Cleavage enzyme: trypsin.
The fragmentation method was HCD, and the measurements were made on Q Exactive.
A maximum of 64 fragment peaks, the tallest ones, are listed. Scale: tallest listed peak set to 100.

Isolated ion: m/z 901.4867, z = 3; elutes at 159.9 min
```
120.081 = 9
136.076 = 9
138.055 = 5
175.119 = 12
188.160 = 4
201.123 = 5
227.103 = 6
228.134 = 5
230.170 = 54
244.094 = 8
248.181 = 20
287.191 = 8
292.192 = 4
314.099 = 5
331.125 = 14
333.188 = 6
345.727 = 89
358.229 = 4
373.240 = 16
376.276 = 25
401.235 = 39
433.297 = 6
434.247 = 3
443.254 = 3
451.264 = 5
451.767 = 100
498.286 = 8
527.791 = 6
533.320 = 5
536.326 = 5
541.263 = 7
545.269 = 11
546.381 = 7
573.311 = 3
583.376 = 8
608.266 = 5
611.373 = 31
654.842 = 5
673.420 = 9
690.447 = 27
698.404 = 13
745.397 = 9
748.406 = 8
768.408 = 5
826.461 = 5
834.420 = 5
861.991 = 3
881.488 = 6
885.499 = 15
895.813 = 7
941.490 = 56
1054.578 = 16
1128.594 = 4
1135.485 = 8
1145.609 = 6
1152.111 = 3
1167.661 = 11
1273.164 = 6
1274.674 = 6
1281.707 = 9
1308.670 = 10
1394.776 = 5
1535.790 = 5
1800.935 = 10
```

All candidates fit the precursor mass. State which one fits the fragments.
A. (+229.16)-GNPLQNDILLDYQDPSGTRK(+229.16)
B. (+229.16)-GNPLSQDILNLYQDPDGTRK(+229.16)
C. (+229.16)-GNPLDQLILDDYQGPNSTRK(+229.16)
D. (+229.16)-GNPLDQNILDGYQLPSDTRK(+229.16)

Option B, (+229.16)-GNPLSQDILNLYQDPDGTRK(+229.16). Ion matches (b and y): 7 for A, 23 for B, 5 for C and 5 for D.

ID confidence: 0.99
Annotation:
mz,ion
376.28,y1
690.45,y4
345.73,y4^2
451.77,y6^2
1145.61,y8
573.31,y8^2
1308.67,y9
654.84,y9^2
1535.79,y11
768.41,y11^2
881.49,y13^2
287.19,b1
401.24,b2
498.29,b3
611.37,b4
698.40,b5
826.46,b6
941.49,b7
1054.58,b8
1167.66,b9
1281.71,b10
1394.78,b11
1800.94,b14
673.42,y4-NH3
885.50,y6-NH3
443.25,y6-NH3^2
1128.59,y8-NH3
373.24,a2
583.38,a4
895.81,p-NH3^3
201.12,int LS
228.13,int LN
244.09,int QD
331.13,int SQD
541.26,int PLSQD
136.08,imm Y
230.17,intact tag